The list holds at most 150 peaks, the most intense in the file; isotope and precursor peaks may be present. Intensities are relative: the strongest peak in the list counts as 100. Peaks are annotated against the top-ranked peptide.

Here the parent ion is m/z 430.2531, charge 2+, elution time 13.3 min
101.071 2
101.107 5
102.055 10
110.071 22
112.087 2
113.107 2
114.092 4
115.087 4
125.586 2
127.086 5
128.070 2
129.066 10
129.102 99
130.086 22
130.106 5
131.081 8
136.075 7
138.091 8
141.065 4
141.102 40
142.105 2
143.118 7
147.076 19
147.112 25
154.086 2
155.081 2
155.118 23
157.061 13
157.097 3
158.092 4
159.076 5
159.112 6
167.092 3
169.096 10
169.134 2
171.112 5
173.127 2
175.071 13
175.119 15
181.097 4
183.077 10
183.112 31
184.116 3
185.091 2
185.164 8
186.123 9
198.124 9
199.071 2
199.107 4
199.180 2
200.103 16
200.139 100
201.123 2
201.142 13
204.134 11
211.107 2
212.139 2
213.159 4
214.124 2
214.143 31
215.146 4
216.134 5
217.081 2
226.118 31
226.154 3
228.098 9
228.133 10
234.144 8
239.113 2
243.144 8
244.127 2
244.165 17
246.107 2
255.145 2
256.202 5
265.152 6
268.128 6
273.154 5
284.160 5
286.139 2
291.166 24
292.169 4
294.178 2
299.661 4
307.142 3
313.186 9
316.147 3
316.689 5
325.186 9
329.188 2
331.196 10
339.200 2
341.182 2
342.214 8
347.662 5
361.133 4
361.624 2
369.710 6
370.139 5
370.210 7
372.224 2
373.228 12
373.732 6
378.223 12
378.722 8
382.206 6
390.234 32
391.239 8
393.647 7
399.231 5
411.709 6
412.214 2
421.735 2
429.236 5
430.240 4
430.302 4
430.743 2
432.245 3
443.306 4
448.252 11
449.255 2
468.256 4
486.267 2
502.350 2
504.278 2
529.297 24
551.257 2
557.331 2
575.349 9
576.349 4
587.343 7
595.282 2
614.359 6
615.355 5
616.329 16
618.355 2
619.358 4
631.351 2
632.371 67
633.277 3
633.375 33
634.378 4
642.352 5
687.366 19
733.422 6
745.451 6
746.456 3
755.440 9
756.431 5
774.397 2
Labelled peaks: y1 (147.112), y2 (234.144), y3 (291.166), y4 (390.234), y5 (575.349), y6 (632.371), y6 2+ (316.689), y7 (745.451), y7 2+ (373.228), b2 (228.133), y1-H2O (129.102), y1-NH3 (130.086), y2-H2O (216.134), y3-H2O (273.154), y4-H2O (372.224), y6-H2O (614.359), b2-NH3 (211.107), b3-NH3 (268.128), a2 (200.139), precursor-NH3 2+ (421.735), int(VGS-H2O) (226.118), int(VGS) (244.127), int(GK(cam)V) (342.214), int(GK(cam)VG) (399.231), imm. K (101.107), y1-H2O iso1 (130.106), a2 iso1 (201.142), y3 iso1 (292.169), y7 2+ iso1 (373.732), y4 iso1 (391.239), y5 iso1 (576.349), y6 iso1 (633.375), y6 iso2 (634.378), y7 iso1 (746.456)
Proposed sequence: NLGK(cam)VGSK
ID confidence: 0.90
Modifications: carbamidomethylation on K4; Elemental formula: C36H66N12O12; Monoisotopic mass: 858.4923 Da; Precursor error: -0.8 ppm; Intensity explained: 43%; Organism: Homo sapiens

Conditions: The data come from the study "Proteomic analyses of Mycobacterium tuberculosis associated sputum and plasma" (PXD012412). Species in the dataset: Mycobacterium tuberculosis and Homo sapiens. Proteins were subjected to digestion with trypsin. Acquisition details: instrument Q Exactive, fragmentation HCD.